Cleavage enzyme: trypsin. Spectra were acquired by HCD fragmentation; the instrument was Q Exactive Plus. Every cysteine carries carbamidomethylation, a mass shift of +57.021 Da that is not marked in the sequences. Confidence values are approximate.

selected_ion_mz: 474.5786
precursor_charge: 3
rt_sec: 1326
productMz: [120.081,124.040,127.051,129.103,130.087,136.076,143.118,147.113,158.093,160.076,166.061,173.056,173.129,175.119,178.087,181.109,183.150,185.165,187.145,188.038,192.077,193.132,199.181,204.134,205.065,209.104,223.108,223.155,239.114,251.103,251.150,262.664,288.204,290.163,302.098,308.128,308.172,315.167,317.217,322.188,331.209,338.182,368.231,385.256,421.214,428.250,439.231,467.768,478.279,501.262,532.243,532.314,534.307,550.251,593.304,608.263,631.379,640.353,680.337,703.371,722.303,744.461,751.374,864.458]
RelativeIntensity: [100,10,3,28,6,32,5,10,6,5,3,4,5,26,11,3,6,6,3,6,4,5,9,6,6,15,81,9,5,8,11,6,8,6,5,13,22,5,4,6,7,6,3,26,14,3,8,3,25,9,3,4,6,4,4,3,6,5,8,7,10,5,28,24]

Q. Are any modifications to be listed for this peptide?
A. No, none.

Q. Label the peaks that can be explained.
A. [(175.119, "y1"), (331.209, "y3"), (478.279, "y4"), (593.304, "y5"), (680.337, "y6"), (751.374, "y7"), (864.458, "y8"), (501.262, "y9 2+"), (251.103, "b2"), (158.093, "y1-NH3"), (223.108, "a2"), (181.109, "internal AH-CO"), (209.104, "internal AH"), (223.155, "internal HL-CO"), (251.150, "internal HL"), (308.172, "internal VAH"), (322.188, "internal AHL"), (120.081, "immonium F"), (136.076, "immonium Y")]

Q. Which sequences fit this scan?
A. SYVAHLASDFGVR (0.99)